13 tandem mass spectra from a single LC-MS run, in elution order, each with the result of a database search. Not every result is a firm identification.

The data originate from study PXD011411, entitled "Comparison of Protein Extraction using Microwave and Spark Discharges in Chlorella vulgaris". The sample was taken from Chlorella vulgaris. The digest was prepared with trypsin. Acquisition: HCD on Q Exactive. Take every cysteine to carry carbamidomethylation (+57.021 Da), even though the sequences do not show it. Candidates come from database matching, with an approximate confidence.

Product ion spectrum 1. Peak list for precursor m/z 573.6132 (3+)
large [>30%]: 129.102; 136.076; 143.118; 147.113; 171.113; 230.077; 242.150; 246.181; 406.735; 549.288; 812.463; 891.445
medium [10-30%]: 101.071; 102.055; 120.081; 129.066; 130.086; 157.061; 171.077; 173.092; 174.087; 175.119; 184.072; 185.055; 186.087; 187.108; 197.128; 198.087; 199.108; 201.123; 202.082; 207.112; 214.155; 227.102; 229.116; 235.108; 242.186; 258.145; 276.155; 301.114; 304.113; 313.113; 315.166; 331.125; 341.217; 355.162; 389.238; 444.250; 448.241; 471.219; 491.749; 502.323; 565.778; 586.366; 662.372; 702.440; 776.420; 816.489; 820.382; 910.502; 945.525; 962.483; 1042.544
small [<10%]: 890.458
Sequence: AVDNAGQTAN(deam)NITSDVK
Conf.: 90%
Other possibilities: AVDNAGQTANN(deam)ITSDVK [5%]
The doubt is over which residue is modified.
Mass error: +3.4 ppm
Matched intensity: 40%
Bonds covered: 10 of 16
Taxon: Chlorella vulgaris
What each peak is (top candidate): 147.113 = y1; 246.181 = y2; 448.241 = y4; 549.288 = y5; 662.372 = y6; 776.420 = y7; 891.445 = y8; 962.483 = y9; 171.113 = b2; 471.219 = b5; 129.102 = y1-18; 130.086 = y1-17; 143.118 = a2; 258.145 = a3; 301.114 = internal DNA; 304.113 = internal TSD; 101.071 = imm. Q

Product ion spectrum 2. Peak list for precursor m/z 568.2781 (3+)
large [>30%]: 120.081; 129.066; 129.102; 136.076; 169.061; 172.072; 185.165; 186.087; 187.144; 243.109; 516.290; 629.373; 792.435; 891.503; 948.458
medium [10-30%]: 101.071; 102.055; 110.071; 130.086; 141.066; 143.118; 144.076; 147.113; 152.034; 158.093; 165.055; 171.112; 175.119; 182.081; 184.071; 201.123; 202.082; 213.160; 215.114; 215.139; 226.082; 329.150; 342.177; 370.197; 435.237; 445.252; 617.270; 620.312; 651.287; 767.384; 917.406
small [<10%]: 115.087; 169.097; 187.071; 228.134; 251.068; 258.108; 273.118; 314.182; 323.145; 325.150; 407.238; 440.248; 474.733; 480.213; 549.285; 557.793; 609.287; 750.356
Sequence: VLSN(deam)AGELSNVHGM(ox)EK selected as M+1
Conf.: 40%
Other possibilities: VLSNAGELSN(deam)VHGM(ox)EK selected as M+1 [15%]; VLSNAGELSNVHGM(ox)EK selected as M+2 [10%]; something else [35%]
A deamidated peptide is hard to tell from a heavier isotope of the unmodified one.
What each peak is (top candidate): 147.113 = y1; 480.213 = y4; 617.270 = y5; 917.406 = y8; 213.160 = b2; 129.102 = y1-18; 130.086 = y1-17; 185.165 = a2; 102.055 = imm. E; 110.071 = imm. H

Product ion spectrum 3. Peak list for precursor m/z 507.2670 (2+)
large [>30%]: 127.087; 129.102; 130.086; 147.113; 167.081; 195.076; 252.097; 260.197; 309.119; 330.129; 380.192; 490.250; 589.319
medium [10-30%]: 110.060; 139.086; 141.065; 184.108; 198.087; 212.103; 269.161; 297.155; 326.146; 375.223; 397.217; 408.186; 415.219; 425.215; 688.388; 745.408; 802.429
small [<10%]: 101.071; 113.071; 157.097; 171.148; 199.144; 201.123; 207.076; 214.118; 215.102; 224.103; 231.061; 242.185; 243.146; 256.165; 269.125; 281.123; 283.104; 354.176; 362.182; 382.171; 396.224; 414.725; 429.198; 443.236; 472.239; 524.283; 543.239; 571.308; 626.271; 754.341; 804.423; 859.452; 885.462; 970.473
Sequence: (+26)-QGGGVVDDIK
Conf.: 75%
Other possibilities: something else [25%]
What each peak is: 147.113 = y1; 260.197 = y2; 375.223 = y3; 490.250 = y4; 589.319 = y5; 688.388 = y6; 745.408 = y7; 802.429 = y8; 859.452 = y9; 212.103 = b2; 269.125 = b3; 326.146 = b4; 425.215 = b5; 524.283 = b6; 754.341 = b8; 129.102 = y1-18; 130.086 = y1-17; 242.185 = y2-18; 472.239 = y4-18; 571.308 = y5-18; 195.076 = b2-17; 252.097 = b3-17; 309.119 = b4-17; 408.186 = b5-17; 127.087 = a1; 184.108 = a2; 397.217 = a5; 157.097 = internal GV; 171.148 = internal VV-28; 199.144 = internal VV; 214.118 = internal GGV; 215.102 = internal VD; 231.061 = internal DD; 256.165 = internal GVV; 330.129 = internal VDD; 429.198 = internal VVDD; 101.071 = imm. Q

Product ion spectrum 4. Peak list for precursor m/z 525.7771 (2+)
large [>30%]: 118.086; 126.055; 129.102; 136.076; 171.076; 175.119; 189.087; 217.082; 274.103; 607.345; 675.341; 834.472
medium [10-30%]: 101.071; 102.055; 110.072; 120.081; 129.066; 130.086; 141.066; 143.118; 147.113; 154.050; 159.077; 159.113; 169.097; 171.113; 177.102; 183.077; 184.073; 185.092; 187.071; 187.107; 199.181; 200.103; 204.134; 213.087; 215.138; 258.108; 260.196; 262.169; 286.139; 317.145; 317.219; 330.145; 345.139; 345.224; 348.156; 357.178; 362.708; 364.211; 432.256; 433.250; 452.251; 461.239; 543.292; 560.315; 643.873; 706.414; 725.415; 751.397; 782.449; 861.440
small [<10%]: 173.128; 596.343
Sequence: SEGAVPSYLK
Conf.: 99%
Other possibilities: nothing close
Mass error: +0.3 ppm
Matched intensity: 45%
Bonds covered: 6 of 9
Taxon: Chlorella vulgaris
What each peak is: 147.113 = y1; 260.196 = y2; 607.345 = y5; 706.414 = y6; 834.472 = y8; 217.082 = b2; 274.103 = b3; 345.139 = b4; 129.102 = y1-18; 130.086 = y1-17; 189.087 = a2; 317.145 = a4; 258.108 = internal EGA; 330.145 = internal PSY-18; 348.156 = internal PSY; 357.178 = internal EGAV; 461.239 = internal PSYL; 102.055 = imm. E; 136.076 = imm. Y

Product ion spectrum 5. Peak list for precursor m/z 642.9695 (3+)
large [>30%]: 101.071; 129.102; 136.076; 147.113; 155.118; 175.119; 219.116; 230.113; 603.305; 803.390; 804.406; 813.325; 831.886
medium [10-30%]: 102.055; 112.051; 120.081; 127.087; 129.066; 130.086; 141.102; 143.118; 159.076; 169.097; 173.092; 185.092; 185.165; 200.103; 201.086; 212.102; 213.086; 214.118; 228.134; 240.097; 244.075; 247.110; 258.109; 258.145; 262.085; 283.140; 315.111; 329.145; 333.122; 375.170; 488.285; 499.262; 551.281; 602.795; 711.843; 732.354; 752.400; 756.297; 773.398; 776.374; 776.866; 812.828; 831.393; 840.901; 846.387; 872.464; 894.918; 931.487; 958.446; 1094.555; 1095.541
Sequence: M(ox)VQEAEQYKAEDEIAR selected as M+1
Conf.: 99%
Other possibilities: nothing close
Matched intensity: 41%
Bonds covered: 10 of 15
Taxon: Chlorella vulgaris
What each peak is: 175.119 = y1; 488.285 = y4; 603.305 = y5; 732.354 = y6; 803.390 = y7; 931.487 = y8; 1094.555 = y9; 711.843 = y12(2+); 776.374 = y13(2+); 247.110 = b2; 375.170 = b3; 602.795 = y10-18(2+); 831.393 = y14-18(2+); 831.886 = y14-17(2+); 219.116 = a2; 329.145 = internal QEA; 101.071 = imm. Q; 102.055 = imm. E; 136.076 = imm. Y

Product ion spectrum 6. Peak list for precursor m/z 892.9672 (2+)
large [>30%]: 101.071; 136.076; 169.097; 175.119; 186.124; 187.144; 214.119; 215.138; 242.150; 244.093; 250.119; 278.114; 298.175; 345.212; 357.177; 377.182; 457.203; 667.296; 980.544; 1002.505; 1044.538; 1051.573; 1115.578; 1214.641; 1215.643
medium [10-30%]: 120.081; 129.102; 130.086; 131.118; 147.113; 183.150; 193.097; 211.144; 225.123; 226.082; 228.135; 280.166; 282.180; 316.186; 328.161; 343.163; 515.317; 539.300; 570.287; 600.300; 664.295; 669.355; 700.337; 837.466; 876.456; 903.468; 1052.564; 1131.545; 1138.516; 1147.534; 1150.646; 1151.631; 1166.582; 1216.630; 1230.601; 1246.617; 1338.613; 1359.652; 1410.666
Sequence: NVNEIVAPALVGM(ox)DPTK selected as M+1
Conf.: 99%
Other possibilities: nothing close
Matched intensity: 43%
Bonds covered: 10 of 16
Taxon: Chlorella vulgaris
What each peak is: 147.113 = y1; 345.212 = y3; 664.295 = y6; 876.456 = y8; 1044.538 = y10; 1115.578 = y11; 1214.641 = y12; 214.119 = b2; 328.161 = b3; 457.203 = b4; 570.287 = b5; 669.355 = b6; 129.102 = y1-18; 130.086 = y1-17; 600.300 = y6-64; 980.544 = y10-64; 1051.573 = y11-64; 1150.646 = y12-64; 186.124 = a2; 282.180 = internal PAL; 343.163 = internal VNE; 357.177 = internal NEI; 1215.643 = y12+i

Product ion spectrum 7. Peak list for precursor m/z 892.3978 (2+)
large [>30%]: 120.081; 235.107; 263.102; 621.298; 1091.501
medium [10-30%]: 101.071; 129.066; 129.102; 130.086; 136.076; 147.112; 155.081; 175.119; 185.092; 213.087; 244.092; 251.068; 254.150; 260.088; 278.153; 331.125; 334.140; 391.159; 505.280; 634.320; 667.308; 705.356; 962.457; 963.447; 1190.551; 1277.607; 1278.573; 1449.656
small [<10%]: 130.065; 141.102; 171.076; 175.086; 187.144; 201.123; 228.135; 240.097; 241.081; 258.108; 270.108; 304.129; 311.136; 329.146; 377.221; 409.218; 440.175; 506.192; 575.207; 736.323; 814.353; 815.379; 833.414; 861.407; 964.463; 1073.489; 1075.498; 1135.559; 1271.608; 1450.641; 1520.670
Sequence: DFAGDSVEEQAEQVMK selected as M+1
Conf.: 99%
Other possibilities: nothing close
Matched intensity: 67%
Bonds covered: 13 of 15
Taxon: Chlorella vulgaris
What each peak is: 147.112 = y1; 278.153 = y2; 377.221 = y3; 505.280 = y4; 634.320 = y5; 705.356 = y6; 833.414 = y7; 962.457 = y8; 1091.501 = y9; 1277.607 = y11; 1449.656 = y13; 1520.670 = y14; 263.102 = b2; 334.140 = b3; 391.159 = b4; 506.192 = b5; 129.102 = y1-18; 130.086 = y1-17; 1073.489 = y9-18; 575.207 = b6-18; 235.107 = a2; 129.066 = internal AG; 228.135 = internal QV; 240.097 = internal EQ-18; 244.092 = internal AGD; 258.108 = internal EQ; 260.088 = internal GDS; 311.136 = internal EQA-18; 329.146 = internal EQA; 331.125 = internal AGDS; 101.071 = imm. Q; 120.081 = imm. F

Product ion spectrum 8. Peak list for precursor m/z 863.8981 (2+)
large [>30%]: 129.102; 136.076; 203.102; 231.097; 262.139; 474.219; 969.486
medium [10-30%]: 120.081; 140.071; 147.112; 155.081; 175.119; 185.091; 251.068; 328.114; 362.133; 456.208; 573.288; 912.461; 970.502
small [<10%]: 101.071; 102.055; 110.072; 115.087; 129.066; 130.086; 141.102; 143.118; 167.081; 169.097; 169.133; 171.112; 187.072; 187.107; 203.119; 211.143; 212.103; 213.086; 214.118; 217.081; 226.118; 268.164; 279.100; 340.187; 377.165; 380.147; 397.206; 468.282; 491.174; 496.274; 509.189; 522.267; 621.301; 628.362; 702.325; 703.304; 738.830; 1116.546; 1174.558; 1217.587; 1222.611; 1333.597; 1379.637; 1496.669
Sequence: TEYDTFGPLEVPDDK selected as M+1
Conf.: 99%
Other possibilities: nothing close
Matched intensity: 74%
Bonds covered: 11 of 14
Taxon: Chlorella vulgaris
What each peak is: 147.112 = y1; 262.139 = y2; 377.165 = y3; 474.219 = y4; 573.288 = y5; 702.325 = y6; 912.461 = y8; 969.486 = y9; 1116.546 = y10; 1217.587 = y11; 231.097 = b2; 509.189 = b4; 129.102 = y1-18; 130.086 = y1-17; 456.208 = y4-18; 213.086 = b2-18; 491.174 = b4-18; 203.102 = a2; 155.081 = internal GP; 211.143 = internal PL; 217.081 = internal DT; 268.164 = internal GPL; 328.114 = internal PDD; 340.187 = internal PLE; 362.133 = internal YDT-18; 380.147 = internal YDT; 397.206 = internal GPLE; 102.055 = imm. E; 120.081 = imm. F; 136.076 = imm. Y

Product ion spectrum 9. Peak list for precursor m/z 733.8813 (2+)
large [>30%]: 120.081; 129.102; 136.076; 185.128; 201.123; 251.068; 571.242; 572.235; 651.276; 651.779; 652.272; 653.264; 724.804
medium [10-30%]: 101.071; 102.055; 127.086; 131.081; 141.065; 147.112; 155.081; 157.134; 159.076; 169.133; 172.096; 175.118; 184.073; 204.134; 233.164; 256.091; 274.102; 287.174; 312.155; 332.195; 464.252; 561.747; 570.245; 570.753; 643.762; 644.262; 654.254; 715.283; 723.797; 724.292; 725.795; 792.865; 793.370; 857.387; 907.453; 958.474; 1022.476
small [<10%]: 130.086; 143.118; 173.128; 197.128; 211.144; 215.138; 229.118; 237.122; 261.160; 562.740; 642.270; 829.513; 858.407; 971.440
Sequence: IAFLDGN(deam)TAVM(ox)LGK
Conf.: 80%
Other possibilities: something else [20%]
What each peak is: 147.112 = y1; 204.134 = y2; 464.252 = y4; 907.453 = y9; 1022.476 = y10; 185.128 = b2; 332.195 = b3; 129.102 = y1-18; 130.086 = y1-17; 157.134 = a2; 256.091 = internal GN(deam)T-18; 274.102 = internal GN(deam)T; 120.081 = imm. F

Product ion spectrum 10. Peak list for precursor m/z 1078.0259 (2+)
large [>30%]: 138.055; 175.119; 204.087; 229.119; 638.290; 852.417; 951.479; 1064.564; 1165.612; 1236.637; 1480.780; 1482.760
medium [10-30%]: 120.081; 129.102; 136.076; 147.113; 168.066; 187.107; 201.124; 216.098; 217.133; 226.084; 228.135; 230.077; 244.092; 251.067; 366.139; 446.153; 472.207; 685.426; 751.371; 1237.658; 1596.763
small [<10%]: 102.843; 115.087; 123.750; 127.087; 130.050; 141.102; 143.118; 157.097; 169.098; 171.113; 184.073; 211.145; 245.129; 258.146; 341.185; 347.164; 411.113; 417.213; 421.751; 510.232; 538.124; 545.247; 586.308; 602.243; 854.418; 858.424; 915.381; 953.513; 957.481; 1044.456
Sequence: IDNESDPFATIVTIQYGDR selected as M+1
Conf.: 99%
Other possibilities: nothing close
Matched intensity: 56%
Bonds covered: 13 of 18
Taxon: Chlorella vulgaris
What each peak is: 175.119 = y1; 347.164 = y3; 510.232 = y4; 638.290 = y5; 751.371 = y6; 852.417 = y7; 951.479 = y8; 1064.564 = y9; 1165.612 = y10; 1236.637 = y11; 1480.780 = y13; 229.119 = b2; 472.207 = b4; 201.124 = a2; 216.098 = internal NE-28; 217.133 = internal PF-28; 226.084 = internal NE-18; 230.077 = internal DN; 244.092 = internal NE; 245.129 = internal PF; 417.213 = internal PFAT; 446.153 = internal DNES; 120.081 = imm. F; 136.076 = imm. Y

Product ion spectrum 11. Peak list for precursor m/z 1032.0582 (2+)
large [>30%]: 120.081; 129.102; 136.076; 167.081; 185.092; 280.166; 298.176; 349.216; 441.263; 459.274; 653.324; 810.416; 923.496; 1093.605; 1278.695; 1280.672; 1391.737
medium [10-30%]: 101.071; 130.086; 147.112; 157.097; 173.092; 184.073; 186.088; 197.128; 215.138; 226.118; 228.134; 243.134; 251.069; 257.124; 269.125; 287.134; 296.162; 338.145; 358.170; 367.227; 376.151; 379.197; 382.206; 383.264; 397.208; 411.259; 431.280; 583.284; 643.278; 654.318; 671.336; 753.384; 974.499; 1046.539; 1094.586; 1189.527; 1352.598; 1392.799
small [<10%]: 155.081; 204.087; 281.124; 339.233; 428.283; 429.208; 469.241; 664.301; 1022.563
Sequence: EIATANAIGQAVLGGLCLYK selected as M+1
Conf.: 99%
Other possibilities: nothing close
Matched intensity: 42%
Bonds covered: 10 of 19
Taxon: Chlorella vulgaris
What each peak is: 147.112 = y1; 583.284 = y4; 753.384 = y6; 810.416 = y7; 923.496 = y8; 1022.563 = y9; 1093.605 = y10; 1278.695 = y12; 243.134 = b2; 671.336 = b7; 129.102 = y1-18; 130.086 = y1-17; 296.162 = b3-18; 397.208 = b4-18; 653.324 = b7-18; 654.318 = b7-17; 215.138 = a2; 228.134 = internal LGG; 257.124 = internal ANA; 269.125 = internal TAN-18; 287.134 = internal TAN; 358.170 = internal ATAN; 101.071 = imm. Q; 136.076 = imm. Y

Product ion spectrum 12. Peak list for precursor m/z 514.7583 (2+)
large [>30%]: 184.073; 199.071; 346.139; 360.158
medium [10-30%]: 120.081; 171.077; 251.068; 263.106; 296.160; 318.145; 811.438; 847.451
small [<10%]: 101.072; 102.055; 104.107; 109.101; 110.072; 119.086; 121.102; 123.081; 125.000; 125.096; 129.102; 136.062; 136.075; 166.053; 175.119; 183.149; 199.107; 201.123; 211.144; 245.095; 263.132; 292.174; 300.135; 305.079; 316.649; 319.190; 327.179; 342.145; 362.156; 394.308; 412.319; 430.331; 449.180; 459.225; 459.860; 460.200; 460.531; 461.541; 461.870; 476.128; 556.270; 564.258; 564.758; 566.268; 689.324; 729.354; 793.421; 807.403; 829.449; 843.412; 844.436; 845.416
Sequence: (+26)-DGFLPLPPM(ox)
Conf.: 90%
Other possibilities: nothing close
Mass error: -2.7 ppm
Matched intensity: 53%
Bonds covered: 7 of 8
Taxon: Chlorella vulgaris
What each peak is: 166.053 = y1; 263.106 = y2; 360.158 = y3; 199.071 = b2; 346.139 = b3; 459.225 = b4; 556.270 = b5; 102.055 = y1-64; 199.107 = y2-64; 245.095 = y2-18; 296.160 = y3-64; 342.145 = y3-18; 171.077 = a2; 318.145 = a3; 183.149 = internal LP-28; 211.144 = internal LP; 120.081 = imm. F

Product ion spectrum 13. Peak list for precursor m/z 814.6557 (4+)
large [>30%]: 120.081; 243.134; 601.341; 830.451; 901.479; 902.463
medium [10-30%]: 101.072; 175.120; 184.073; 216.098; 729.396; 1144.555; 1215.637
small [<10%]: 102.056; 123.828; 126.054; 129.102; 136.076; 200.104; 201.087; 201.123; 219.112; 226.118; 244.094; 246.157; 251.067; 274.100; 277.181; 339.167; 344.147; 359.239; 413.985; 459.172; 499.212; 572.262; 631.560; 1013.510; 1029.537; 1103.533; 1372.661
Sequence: LELAQFAELEAFSQFASDLDQATQNQLAR selected as M+1
Conf.: 90%
Other possibilities: nothing close
Matched intensity: 78%
Bonds covered: 13 of 28
Taxon: Chlorella vulgaris
What each peak is: 175.120 = y1; 246.157 = y2; 359.239 = y3; 601.341 = y5; 729.396 = y6; 830.451 = y7; 901.479 = y8; 1029.537 = y9; 1144.555 = y10; 1372.661 = y12; 243.134 = b2; 902.463 = b8; 1215.637 = b11; 200.104 = internal AQ; 201.087 = internal AE; 216.098 = internal SQ; 219.112 = internal FA; 244.094 = internal DQ; 344.147 = internal DLD; 101.072 = imm. Q; 102.056 = imm. E; 120.081 = imm. F